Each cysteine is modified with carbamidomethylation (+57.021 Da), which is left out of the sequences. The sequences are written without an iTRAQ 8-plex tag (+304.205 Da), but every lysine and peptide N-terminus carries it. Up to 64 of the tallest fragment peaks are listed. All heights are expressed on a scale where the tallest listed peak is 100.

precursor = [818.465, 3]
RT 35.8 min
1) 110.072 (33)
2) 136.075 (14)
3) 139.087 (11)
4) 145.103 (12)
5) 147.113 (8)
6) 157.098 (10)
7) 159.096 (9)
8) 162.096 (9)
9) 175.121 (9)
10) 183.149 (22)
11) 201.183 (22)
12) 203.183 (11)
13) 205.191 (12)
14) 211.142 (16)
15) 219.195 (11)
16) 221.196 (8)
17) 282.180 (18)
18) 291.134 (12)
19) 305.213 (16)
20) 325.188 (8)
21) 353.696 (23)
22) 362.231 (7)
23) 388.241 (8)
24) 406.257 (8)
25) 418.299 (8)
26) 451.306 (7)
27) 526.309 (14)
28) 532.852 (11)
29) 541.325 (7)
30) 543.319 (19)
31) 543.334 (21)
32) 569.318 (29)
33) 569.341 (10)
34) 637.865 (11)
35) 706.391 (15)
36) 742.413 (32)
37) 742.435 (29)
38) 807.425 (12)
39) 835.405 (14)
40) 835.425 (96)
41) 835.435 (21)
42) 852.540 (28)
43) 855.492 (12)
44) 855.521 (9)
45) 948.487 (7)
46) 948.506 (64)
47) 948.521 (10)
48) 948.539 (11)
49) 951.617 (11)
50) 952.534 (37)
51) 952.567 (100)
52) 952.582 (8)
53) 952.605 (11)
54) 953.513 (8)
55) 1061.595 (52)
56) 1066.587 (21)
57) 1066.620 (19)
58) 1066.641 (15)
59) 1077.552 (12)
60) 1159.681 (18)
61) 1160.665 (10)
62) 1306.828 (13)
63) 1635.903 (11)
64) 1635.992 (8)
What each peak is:
175.121	y1 +R
543.319	y5
742.413	y7 +AQ
855.492	y8 +I
952.567	y9 +P
1066.587	y10 +N
406.257	b1 +T
569.318	b2 +Y
706.391	b3 +H
353.696	b3++
835.425	b4 +E
948.506	b5 +L
1061.595	b6 +L
1160.665	b7 +V
637.865	b8++ +N
541.325	a2
807.425	a4
183.149	int. PI-CO
211.142	int. PI
282.180	int. PIA
325.188	int. LNP
110.072	imm(H)
136.075	imm(Y)
305.213	intact tag
Top candidate: TYHELLVNLNPIAQPLASR - firm
Molecular formula: C104[13C]7H181N30[15N]O31
Backbone bonds with an ion: 14 of 18
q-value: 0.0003
From protein: H/ACA ribonucleoprotein complex subunit 2 (NHP2, A0ABI7ZJY7)
Protein positions: 23-41
Residues whose order the peaks leave open: A13-Q14, P15-S18

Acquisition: Species of origin: Felis catus. Sample conditions: time: 7 days post-infection. Proteins were proteolysed with trypsin. Measured on TripleTOF 5600.